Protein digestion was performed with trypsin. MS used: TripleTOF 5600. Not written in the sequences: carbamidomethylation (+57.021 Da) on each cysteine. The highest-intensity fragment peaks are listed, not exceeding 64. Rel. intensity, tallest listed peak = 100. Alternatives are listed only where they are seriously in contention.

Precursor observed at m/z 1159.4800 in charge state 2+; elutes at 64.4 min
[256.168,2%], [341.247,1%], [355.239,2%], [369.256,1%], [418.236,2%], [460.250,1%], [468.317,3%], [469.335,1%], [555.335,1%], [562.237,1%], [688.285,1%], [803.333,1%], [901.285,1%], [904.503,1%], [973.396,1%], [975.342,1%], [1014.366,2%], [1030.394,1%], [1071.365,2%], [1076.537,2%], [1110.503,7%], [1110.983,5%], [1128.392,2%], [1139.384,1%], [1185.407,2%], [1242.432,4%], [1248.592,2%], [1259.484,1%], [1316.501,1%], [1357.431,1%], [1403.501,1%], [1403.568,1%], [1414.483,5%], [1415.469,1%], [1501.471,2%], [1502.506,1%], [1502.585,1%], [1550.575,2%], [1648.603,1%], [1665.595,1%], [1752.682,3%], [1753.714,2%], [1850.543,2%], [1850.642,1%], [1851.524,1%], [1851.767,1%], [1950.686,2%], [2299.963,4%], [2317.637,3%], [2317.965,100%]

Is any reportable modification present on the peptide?
Yes, modified as follows: phosphorylation on S21.

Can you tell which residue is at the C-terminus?
R, that is, arginine.

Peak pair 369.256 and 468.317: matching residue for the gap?
The match is valine (V): gap 99.061, residue mass 99.068.

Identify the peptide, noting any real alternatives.
- ALAIVSDFSGDGGGGGGGGGS[Phospho]EEER 99%

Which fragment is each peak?
256.168: b3
369.256: b4
468.317: b5
562.237: y4
688.285: y6-H3PO4
973.396: y11-H3PO4
975.342: y21++
1014.366: y10
1071.365: y11
1076.537: b11
1110.503: precursor-H3PO4++
1128.392: y12
1185.407: y13
1242.432: y14
1259.484: y15-H3PO4
1316.501: y16-H3PO4
1403.568: y17-H3PO4
1414.483: y16
1648.603: y18
1752.682: y20-H3PO4
1850.642: y20
1851.767: y21-H3PO4
2317.965: precursor

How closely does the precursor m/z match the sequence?
Expected m/z 1159.4821; deviation -1.8 ppm.

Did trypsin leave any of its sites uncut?
None were missed.

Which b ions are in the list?
b3, b4, b5 and b11.